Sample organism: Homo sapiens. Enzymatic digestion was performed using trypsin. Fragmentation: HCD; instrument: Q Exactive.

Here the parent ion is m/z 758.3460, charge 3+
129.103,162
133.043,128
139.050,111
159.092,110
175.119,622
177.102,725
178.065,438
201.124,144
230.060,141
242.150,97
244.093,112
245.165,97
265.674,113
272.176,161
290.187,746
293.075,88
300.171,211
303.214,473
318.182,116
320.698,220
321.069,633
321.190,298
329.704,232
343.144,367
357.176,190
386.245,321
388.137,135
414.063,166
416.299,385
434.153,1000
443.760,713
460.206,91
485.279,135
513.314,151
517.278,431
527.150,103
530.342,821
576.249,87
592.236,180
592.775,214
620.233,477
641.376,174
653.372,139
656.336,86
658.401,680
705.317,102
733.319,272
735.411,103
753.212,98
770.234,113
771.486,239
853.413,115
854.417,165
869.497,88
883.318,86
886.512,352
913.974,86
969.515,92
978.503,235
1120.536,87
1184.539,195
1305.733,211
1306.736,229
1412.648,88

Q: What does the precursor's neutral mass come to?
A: The expression (m/z − 1.00728) × 3 evaluates to 2272.016 Da.

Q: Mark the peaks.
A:
* 175.12 = y1+
* 303.21 = y2+
* 416.30 = y3+
* 530.34 = y4+
* 265.67 = y4++
* 658.40 = y5+
* 329.70 = y5++
* 771.49 = y6+
* 386.25 = y6++
* 886.51 = y7+
* 443.76 = y7++
* 517.28 = y8++
* 1184.54 = y9+
* 592.78 = y9++
* 1412.65 = y11+
* 321.07 = b2+
* 434.15 = b3+
* 620.23 = b4+
* 733.32 = b5+
* 513.31 = y4-NH3+
* 641.38 = y5-NH3+
* 321.19 = y5-NH3++
* 485.28 = y8-CH4SO++
* 1120.54 = y9-CH4SO+
* 133.04 = a1+
* 293.08 = a2+
* 592.24 = a4+
* 705.32 = a5+
* 242.15 = IQ internal
* 244.09 = QD internal
* 272.18 = LW-CO internal
* 300.17 = LW internal
* 357.18 = IQD internal
* 414.06 = C[Trioxidation]M[Oxidation]D internal
* 527.15 = DLC[Trioxidation]M[Oxidation] internal
* 159.09 = immonium W

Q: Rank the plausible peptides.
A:
  C[Carbamidomethyl]C[Carbamidomethyl]LWIQDLC[Trioxidation]M[Oxidation]DLQNLKR | 90%

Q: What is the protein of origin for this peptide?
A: Adenylosuccinate lyase (ADSL, P30566), residues 172 to 188.